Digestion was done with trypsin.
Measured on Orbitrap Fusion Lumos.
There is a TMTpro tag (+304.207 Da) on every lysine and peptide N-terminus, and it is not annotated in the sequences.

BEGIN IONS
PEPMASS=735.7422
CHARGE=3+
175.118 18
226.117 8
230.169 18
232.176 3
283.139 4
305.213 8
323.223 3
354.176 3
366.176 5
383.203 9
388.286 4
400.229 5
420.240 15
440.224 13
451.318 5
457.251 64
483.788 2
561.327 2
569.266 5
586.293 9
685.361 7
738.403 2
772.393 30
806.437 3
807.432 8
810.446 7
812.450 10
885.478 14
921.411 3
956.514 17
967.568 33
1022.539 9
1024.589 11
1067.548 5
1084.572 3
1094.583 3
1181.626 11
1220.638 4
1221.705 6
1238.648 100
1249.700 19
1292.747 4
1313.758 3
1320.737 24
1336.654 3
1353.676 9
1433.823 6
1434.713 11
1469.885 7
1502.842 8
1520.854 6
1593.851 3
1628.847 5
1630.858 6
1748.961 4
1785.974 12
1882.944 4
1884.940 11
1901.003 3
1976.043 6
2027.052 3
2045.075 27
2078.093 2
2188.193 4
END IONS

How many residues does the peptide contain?
Residue count: 15.

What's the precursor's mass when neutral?
Take the m/z, subtract 1.00728, multiply what remains by 3, and you get 2204.205 Da.

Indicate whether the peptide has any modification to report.
None to report.

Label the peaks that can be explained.
175.118	y(1) +R
400.229	y(3) +PQ
457.251	y(4) +G
586.293	y(5) +E
685.361	y(6) +V
772.393	y(7) +S
885.478	y(8) +I
956.514	y(9) +A
1084.572	y(10) +Q
1181.626	y(11) +P
1238.648	y(12) +G
1353.676	y(13) +D
1785.974	y(14) +K
420.240	b(1) +D
967.568	b(3) +KD
1024.589	b(4) +G
561.327	b(5)++ +P
1249.700	b(6) +Q
1320.737	b(7) +A
1433.823	b(8) +I
1520.854	b(9) +S
1748.961	b(11) +VE
383.203	y(3)-NH3
440.224	y(4)-NH3
569.266	y(5)-NH3
1067.548	y(10)-NH3
1220.638	y(12)-H2O
1336.654	y(13)-NH3
1502.842	b(9)-H2O
1221.705	a(6)
1292.747	a(7)
226.117	internal PQ
283.139	internal GPQ
354.176	internal GPQA
305.213	tag ion

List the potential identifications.
1. DKDGPQAISVEGPQR (confidence 0.99)

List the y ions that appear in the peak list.
y1, y3, y4, y5, y6, y7, y8, y9, y10, y11, y12, y13 and y14.